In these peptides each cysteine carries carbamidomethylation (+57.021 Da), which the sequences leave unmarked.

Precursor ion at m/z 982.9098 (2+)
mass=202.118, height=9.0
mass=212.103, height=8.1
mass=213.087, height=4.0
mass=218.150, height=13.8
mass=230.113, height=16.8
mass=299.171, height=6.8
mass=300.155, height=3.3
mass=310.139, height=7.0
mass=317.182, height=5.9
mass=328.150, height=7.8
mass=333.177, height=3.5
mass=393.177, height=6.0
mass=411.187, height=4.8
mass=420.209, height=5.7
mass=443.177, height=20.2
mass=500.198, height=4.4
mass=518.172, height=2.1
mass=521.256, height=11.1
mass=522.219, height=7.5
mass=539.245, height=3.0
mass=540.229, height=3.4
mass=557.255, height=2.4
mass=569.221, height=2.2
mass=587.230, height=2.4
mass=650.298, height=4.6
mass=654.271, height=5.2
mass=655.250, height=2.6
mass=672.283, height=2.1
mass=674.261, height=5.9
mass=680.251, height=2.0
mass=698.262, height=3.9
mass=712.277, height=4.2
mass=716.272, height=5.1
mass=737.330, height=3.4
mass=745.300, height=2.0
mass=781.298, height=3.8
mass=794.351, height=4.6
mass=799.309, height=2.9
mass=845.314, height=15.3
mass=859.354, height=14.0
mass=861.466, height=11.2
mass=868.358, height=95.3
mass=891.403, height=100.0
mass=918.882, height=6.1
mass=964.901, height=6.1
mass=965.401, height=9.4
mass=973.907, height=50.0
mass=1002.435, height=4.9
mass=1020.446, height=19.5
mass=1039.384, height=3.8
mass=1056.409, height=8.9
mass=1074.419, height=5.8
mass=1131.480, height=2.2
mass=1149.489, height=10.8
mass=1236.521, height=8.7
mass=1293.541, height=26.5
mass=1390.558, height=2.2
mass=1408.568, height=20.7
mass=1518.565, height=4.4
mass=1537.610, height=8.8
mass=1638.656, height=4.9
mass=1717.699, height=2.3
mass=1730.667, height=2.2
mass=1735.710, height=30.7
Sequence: QTPTEDGSEEPGSETSDAK
Estimated probability: 99%
Could also be: none in contention
Mods: none
Formula: C77H121N21O39
Matched intensity: 86%
Cleavages seen: 17 of 18
From protein: Microtubule-associated protein tau (MAPT, P10636)
Location: 49-67
Order not shown by the fragments: A18-K19
Annotated peaks:
218.150	y2
333.177	y3
420.209	y4
521.256	y5
650.298	y6
737.330	y7
794.351	y8
891.403	y9
1020.446	y10
1149.489	y11
1236.521	y12
1293.541	y13
1408.568	y14
1537.610	y15
1638.656	y16
1735.710	y17
868.358	y17++
918.882	y18++
230.113	b2
557.255	b5
672.283	b6
1074.419	b10
1002.435	y10-H2O
1131.480	y11-H2O
1390.558	y14-H2O
1717.699	y17-H2O
859.354	y17-H2O++
212.103	b2-H2O
213.087	b2-NH3
310.139	b3-NH3
411.187	b4-NH3
539.245	b5-H2O
540.229	b5-NH3
654.271	b6-H2O
655.250	b6-NH3
712.277	b7-NH3
799.309	b8-NH3
1056.409	b10-H2O
202.118	a2
299.171	a3
973.907	precursor-H2O++
300.155	internal-TPT
328.150	internal-PTE
443.177	internal-PTED
500.198	internal-PTEDG
587.230	internal-PTEDGS

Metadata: The analysed material came from Homo sapiens. Recorded for this sample: material: recombinant tau protein; treatment: GSK3β in vitro phosphorylation; tau isoform: 2N4R. Proteolysis was carried out with trypsin. Acquisition details: instrument Orbitrap Exploris 480, fragmentation HCD.